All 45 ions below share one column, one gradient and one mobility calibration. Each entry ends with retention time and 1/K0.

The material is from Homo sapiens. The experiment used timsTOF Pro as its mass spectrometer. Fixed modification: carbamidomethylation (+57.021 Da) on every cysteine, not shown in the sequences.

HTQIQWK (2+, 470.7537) RT 19.1 min; 1/K0 = 0.830
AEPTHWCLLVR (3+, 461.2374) RT 52.1 min; 1/K0 = 0.761
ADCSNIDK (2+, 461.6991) RT 0.2 min; 1/K0 = 0.784
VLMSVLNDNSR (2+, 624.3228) RT 49.3 min; 1/K0 = 0.968
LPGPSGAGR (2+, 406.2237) RT 20.6 min; 1/K0 = 0.775
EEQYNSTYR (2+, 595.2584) RT 19.5 min; 1/K0 = 0.903
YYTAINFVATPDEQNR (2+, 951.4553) RT 63.6 min; 1/K0 = 1.140
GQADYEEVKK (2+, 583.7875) RT 15.1 min; 1/K0 = 0.892
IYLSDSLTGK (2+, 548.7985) RT 48.5 min; 1/K0 = 0.889
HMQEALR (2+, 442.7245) RT 7.7 min; 1/K0 = 0.816
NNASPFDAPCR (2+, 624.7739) RT 33.4 min; 1/K0 = 0.911
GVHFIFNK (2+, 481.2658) RT 41.0 min; 1/K0 = 0.831
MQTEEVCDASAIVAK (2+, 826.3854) RT 47.4 min; 1/K0 = 1.082
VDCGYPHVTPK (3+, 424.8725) RT 27.5 min; 1/K0 = 0.791
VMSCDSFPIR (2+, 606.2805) RT 48.5 min; 1/K0 = 0.919
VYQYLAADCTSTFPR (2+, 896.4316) RT 57.6 min; 1/K0 = 1.108
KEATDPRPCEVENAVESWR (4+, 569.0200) RT 50.3 min; 1/K0 = 0.864
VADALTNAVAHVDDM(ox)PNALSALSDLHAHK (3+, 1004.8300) RT 72.9 min; 1/K0 = 1.134
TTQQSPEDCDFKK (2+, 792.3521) RT 19.7 min; 1/K0 = 1.030
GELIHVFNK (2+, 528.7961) RT 41.6 min; 1/K0 = 0.883
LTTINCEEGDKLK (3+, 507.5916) RT 31.9 min; 1/K0 = 0.818
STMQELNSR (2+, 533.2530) RT 22.4 min; 1/K0 = 0.857
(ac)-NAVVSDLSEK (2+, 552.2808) RT 44.7 min; 1/K0 = 0.899
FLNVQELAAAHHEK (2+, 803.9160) RT 43.4 min; 1/K0 = 1.103
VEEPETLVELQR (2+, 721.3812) RT 56.1 min; 1/K0 = 1.003
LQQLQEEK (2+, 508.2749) RT 20.6 min; 1/K0 = 0.859
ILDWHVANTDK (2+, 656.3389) RT 44.0 min; 1/K0 = 0.966
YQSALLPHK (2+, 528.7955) RT 28.7 min; 1/K0 = 0.895
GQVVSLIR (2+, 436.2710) RT 41.7 min; 1/K0 = 0.812
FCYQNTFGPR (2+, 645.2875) RT 45.3 min; 1/K0 = 0.935
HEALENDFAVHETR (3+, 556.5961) RT 33.2 min; 1/K0 = 0.875
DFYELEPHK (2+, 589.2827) RT 43.2 min; 1/K0 = 0.908
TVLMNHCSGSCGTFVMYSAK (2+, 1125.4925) RT 50.6 min; 1/K0 = 1.259
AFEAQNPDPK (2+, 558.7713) RT 25.2 min; 1/K0 = 0.883
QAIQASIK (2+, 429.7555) RT 24.8 min; 1/K0 = 0.811
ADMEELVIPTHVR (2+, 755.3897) RT 57.0 min; 1/K0 = 1.062
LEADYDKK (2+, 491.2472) RT 12.4 min; 1/K0 = 0.833
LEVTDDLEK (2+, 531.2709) RT 41.2 min; 1/K0 = 0.893
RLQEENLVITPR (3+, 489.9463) RT 42.3 min; 1/K0 = 0.807
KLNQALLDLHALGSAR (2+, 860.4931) RT 55.5 min; 1/K0 = 1.120
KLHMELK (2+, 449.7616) RT 15.5 min; 1/K0 = 0.836
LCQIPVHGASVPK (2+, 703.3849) RT 37.8 min; 1/K0 = 1.025
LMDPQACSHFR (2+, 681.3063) RT 33.7 min; 1/K0 = 0.981
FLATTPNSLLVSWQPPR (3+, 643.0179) RT 85.9 min; 1/K0 = 0.925
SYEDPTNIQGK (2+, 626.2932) RT 30.7 min; 1/K0 = 0.919